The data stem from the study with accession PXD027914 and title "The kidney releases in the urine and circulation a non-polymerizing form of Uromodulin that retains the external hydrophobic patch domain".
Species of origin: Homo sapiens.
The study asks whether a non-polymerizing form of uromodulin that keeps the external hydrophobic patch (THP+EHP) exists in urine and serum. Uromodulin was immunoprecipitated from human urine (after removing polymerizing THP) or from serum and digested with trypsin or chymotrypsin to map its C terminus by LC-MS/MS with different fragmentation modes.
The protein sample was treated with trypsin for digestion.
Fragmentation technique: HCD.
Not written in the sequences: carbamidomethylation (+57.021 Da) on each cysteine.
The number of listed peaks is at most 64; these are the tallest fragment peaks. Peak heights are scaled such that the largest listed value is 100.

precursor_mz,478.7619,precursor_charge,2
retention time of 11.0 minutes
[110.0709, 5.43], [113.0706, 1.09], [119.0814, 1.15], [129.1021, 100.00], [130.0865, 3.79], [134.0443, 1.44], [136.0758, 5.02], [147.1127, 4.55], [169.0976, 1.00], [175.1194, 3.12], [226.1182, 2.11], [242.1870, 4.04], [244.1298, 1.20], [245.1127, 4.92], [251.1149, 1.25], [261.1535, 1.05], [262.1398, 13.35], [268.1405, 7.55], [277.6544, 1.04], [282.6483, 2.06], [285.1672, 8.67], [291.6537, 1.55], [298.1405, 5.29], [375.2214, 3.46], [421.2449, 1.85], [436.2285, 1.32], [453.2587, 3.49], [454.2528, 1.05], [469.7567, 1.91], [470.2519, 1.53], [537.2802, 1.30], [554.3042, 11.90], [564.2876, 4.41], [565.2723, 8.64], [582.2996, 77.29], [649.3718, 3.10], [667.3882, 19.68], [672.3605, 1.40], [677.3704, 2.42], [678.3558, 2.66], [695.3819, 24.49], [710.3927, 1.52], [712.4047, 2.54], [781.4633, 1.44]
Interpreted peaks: 134.0443 y1; 262.1398 y2; 375.2214 y3; 672.3605 y6; 285.1672 b2; 453.2587 b4; 582.2996 b5; 291.6537 b5^2+; 695.3819 b6; 244.1298 y2-H2O; 245.1127 y2-NH3; 268.1405 b2-NH3; 436.2285 b4-NH3; 564.2876 b5-H2O; 565.2723 b5-NH3; 282.6483 b5-H2O^2+; 677.3704 b6-H2O; 678.3558 b6-NH3; 554.3042 a5; 667.3882 a6; 469.7567 p-H2O^2+; 470.2519 p-NH3^2+; 169.0976 int(PA); 242.1870 int(IK); 298.1405 int(PAE)
Top hit: QRPAEIKD 99%
Modifications: none | Elemental formula: C40H69N13O14 | Precursor mass error: +0.6 ppm | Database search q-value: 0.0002 | Protein: Keratin, type I cytoskeletal 14 (KRT14, P02533) | Location: 154-161 | Taxon: Homo sapiens | Precursor neutral mass: 955.509 Da | Residues the ladder does not order: Q1-R2, P3-A4